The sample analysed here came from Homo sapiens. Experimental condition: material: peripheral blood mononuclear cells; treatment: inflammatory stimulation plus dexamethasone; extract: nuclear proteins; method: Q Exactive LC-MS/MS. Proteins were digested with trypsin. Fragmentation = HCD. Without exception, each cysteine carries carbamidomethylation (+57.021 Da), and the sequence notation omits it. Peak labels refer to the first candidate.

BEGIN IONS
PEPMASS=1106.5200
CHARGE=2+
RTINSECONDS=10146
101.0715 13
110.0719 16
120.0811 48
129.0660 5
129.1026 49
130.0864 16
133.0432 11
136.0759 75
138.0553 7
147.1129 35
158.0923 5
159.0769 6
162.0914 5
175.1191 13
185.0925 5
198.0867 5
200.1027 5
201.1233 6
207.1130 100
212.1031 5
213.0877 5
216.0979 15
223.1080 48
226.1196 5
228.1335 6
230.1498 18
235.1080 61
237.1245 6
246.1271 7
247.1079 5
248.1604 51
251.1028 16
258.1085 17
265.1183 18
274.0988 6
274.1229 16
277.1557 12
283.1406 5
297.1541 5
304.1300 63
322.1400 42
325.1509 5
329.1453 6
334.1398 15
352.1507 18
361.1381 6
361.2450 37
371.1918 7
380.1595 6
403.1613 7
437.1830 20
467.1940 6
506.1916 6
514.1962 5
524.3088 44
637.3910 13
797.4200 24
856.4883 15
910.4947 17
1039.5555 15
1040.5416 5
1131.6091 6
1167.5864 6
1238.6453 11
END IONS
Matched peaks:
  147.11 y1
  248.16 y2
  361.25 y3
  524.31 y4
  637.39 y5
  797.42 y6
  1039.56 y8
  1238.65 y10
  235.11 b2
  322.14 b3
  129.10 y1-H2O
  130.09 y1-NH3
  230.15 y2-H2O
  304.13 b3-H2O
  467.19 b4-H2O
  207.11 a2
  159.08 TG internal
  198.09 SQ-H2O internal
  200.10 QA internal
  216.10 SQ internal
  223.11 SY-CO internal
  237.12 YT-CO internal
  246.13 LC-CO internal
  247.11 YT-H2O internal
  251.10 SY internal
  258.11 QE internal
  265.12 YT internal
  274.12 LC internal
  277.16 LY internal
  329.15 AQE internal
  334.14 SYT-H2O internal
  352.15 SYT internal
  361.14 TGDS internal
  371.19 QEL internal
  403.16 ELC internal
  437.18 CLY internal
  101.07 immonium Q
  120.08 immonium F
  133.04 immonium C(cam)
  136.08 immonium Y
Proposed peptide: SFSYTGDSQAQELCLYLTK at M+1
Probability: 0.90
Modifications: only the fixed ones
Theoretical neutral mass: 2210.0202 Da
Matched intensity: 85%
Organism: Homo sapiens
Precursor neutral mass: 2211.025 Da (M+1 peak)